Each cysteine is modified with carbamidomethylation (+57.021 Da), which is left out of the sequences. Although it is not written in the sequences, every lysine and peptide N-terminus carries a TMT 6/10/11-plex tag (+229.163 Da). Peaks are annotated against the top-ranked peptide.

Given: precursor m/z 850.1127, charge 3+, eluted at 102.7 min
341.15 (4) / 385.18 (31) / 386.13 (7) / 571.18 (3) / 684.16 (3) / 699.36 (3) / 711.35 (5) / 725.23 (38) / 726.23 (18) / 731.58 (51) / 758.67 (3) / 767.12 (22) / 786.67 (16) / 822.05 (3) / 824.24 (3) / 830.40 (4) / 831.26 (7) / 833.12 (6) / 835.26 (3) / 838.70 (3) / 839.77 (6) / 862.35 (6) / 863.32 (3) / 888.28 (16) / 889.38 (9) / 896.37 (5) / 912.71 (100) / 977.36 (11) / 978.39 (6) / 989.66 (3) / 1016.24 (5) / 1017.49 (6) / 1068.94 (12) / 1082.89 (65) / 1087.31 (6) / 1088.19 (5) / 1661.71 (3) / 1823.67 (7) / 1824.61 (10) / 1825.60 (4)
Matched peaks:
- y3, 385.18
- y4, 571.18
- y6, 725.23
- y7, 888.28
- y8, 1016.24
- y9, 1087.31
- y13++, 786.67
- b5, 699.36
- b6, 862.35
- b7, 977.36
- b11++, 731.58
- b12++, 767.12
- b13++, 831.26
- b14, 1823.67
- b14++, 912.71
- b17++, 1082.89
- y3 isotope, 386.13
- y6 isotope, 726.23
- b6 isotope, 863.32
- y7 isotope, 889.38
- b7 isotope, 978.39
- b14 isotope, 1824.61
Candidates: {"ITVGVYDPCNLAQYPGWPLR": "90%"}
Modifications: only the fixed ones; Elemental formula: C115[13C]4H179N28[15N]O31S; Theoretical neutral mass: 2547.3147 Da; Explained intensity: 85%; Bond coverage: 9 of 19; Species: Mus musculus; Precursor neutral mass: 2547.316 Da; Stretches of unproven order: I1-V5, P8-L11, P15-G16, P18-R20

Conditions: The sample analysed here came from Mus musculus. For digestion, trypsin was used. Note that fragmentation was by CID. Fragment masses are of low resolution, good to about 0.5 m/z.